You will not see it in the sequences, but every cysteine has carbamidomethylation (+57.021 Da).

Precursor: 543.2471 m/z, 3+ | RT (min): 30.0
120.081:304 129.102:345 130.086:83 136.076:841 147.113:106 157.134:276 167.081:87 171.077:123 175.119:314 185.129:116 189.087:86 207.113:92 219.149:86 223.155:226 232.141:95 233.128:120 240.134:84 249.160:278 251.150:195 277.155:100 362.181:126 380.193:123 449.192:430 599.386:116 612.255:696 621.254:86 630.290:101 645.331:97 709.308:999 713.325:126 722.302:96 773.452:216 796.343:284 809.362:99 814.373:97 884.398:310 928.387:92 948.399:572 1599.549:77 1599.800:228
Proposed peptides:
  HIEYSTTSPYGCGR, probability 90%
Molecular formula: C69H102N20O24S | Calculated mass: 1626.7097 Da | Precursor error: +6.0 ppm | Cleavages seen: 9 of 13 | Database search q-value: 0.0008 | Source protein: Small ribosomal subunit protein uS4 (G4VTQ8) | Observed mass: 1626.719 Da
Annotation: 175.119 y1 +R, 232.141 y2 +G, 449.192 y4 +GC, 612.255 y5 +Y, 709.308 y6 +P, 796.343 y7 +S, 251.150 b2 +HI, 380.193 b3 +E, 630.290 b5 +YS, 362.181 b3-H2O, 713.325 b6-H2O, 814.373 b7-H2O, 223.155 a2, 171.077 internal ST-H2O, 189.087 internal ST, 136.076 Imm-Y

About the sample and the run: The sample was prepared from Schistosoma mansoni. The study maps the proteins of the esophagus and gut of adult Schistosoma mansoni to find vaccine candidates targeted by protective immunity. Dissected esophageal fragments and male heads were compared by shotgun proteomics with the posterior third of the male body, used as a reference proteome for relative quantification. The sample: material: esophageal fragment; time: adult, 45 days after mouse infection. Peptides were produced with trypsin as the protease.